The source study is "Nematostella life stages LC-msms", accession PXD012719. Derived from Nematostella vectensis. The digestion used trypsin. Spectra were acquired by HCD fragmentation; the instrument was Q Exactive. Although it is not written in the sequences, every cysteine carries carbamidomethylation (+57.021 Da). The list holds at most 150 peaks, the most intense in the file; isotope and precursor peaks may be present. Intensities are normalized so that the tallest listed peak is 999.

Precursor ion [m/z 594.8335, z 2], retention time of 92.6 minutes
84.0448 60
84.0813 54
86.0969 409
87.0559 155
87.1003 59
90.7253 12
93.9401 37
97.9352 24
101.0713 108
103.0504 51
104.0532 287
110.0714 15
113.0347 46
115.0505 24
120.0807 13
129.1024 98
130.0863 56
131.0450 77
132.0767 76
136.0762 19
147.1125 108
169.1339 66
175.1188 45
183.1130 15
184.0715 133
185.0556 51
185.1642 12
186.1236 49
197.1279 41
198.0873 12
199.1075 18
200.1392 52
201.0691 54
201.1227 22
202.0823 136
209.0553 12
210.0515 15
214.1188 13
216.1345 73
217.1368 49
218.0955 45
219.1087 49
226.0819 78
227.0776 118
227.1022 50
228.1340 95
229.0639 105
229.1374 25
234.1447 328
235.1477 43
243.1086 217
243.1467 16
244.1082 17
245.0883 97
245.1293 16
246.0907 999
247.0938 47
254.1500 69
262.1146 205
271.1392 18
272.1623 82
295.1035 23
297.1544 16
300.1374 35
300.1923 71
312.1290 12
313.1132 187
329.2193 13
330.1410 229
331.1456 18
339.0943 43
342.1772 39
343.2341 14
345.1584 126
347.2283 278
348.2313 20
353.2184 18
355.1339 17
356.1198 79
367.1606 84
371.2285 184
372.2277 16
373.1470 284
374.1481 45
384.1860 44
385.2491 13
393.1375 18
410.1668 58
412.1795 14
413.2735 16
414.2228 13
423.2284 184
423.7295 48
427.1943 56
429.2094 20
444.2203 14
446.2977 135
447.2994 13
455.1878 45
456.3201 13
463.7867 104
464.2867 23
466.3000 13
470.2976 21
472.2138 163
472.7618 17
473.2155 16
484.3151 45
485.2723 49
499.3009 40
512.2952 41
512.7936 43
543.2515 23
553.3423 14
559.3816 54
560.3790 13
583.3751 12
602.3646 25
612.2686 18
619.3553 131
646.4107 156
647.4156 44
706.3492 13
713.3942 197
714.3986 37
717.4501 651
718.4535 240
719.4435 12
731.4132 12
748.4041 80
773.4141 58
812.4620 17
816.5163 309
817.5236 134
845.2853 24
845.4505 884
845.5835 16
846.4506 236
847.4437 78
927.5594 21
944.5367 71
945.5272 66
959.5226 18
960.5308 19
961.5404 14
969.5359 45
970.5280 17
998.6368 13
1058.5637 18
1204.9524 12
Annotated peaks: 147.1125 [y1]; 234.1447 [y2]; 347.2283 [y3]; 446.2977 [y4]; 559.3816 [y5]; 646.4107 [y6]; 717.4501 [y7]; 816.5163 [y8]; 131.0450 [b1]; 245.0883 [b2]; 373.1470 [b3]; 472.2138 [b4]; 543.2515 [b5]; 129.1024 [y1-H2O]; 130.0863 [y1-NH3]; 216.1345 [y2-H2O]; 329.2193 [y3-H2O]; 463.7867 [y9-H2O²⁺]; 227.0776 [b2-H2O]; 355.1339 [b3-H2O]; 356.1198 [b3-NH3]; 455.1878 [b4-NH3]; 612.2686 [b6-H2O]; 103.0504 [a1]; 444.2203 [a4]; 254.1500 [internal ASL-H2O]; 272.1623 [internal ASL]; 300.1923 [internal SLV]; 342.1772 [internal NQV]; 371.2285 [internal VASL]; 413.2735 [internal SLVI]; 84.0448 [immonium Q-NH3]; 84.0813 [immonium K-NH3]; 86.0969 [immonium L/I]; 87.0559 [immonium N]; 101.0713 [immonium Q]; 87.1003 [immonium L/I isotope]; 235.1477 [y2 isotope]; 348.2313 [y3 isotope]; 374.1481 [b3 isotope]; 447.2994 [y4 isotope]; 464.2867 [y9-H2O²⁺ isotope]; 473.2155 [b4 isotope]; 647.4156 [y6 isotope]; 718.4535 [y7 isotope]; 817.5236 [y8 isotope]
Best match: (+43.01)-SNQVASLVISK - fairly confident
Mods: carbamylation on the N-terminus; Precursor mass error: +1.2 ppm; Share of listed intensity explained: 43%; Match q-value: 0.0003; Species: Nematostella vectensis; Measured neutral mass: 1187.652 Da; Residues the ladder does not order: none